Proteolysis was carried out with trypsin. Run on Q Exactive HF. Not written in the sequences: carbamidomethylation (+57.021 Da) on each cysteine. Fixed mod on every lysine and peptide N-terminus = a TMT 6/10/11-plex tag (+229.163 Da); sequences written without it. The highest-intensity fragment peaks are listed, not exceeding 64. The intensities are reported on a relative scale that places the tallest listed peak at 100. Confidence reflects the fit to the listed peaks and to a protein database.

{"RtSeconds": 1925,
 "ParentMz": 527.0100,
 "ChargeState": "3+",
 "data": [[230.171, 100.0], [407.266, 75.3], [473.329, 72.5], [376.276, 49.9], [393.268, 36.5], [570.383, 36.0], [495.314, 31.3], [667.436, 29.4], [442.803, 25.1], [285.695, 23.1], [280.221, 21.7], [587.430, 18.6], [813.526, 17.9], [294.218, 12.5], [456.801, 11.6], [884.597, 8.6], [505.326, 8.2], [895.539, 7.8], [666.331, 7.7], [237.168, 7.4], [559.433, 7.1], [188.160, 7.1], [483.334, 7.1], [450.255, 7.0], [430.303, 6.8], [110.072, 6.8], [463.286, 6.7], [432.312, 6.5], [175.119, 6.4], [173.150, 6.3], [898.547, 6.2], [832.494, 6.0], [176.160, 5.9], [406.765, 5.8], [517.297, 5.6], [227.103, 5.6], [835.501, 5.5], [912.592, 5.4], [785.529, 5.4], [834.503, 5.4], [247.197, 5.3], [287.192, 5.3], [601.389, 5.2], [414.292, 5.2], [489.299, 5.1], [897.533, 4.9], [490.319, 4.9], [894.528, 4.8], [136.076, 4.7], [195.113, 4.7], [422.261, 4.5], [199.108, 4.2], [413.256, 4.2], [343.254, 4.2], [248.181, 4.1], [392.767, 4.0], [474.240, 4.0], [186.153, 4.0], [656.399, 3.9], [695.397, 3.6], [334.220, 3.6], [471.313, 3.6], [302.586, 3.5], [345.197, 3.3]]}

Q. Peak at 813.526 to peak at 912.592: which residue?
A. The peaks are 99.066 apart, matching valine (V) with residue mass 99.068.

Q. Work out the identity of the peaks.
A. 376.28 (y1); 473.33 (y2); 237.17 (y2 2+); 570.38 (y3); 285.70 (y3 2+); 667.44 (y4); 334.22 (y4 2+); 895.54 (y6); 587.43 (b1); 294.22 (b1 2+); 813.53 (b3); 407.27 (b3 2+); 912.59 (b4); 456.80 (b4 2+); 505.33 (b5 2+); 559.43 (a1); 785.53 (a3); 884.60 (a4); 195.11 (internal PP); 199.11 (internal PE-CO); 227.10 (internal PE); 230.17 (whole tag)

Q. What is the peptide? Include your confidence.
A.
1. KPEVPPPK (90%)

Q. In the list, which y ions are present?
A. y1, y2, y3, y4 and y6.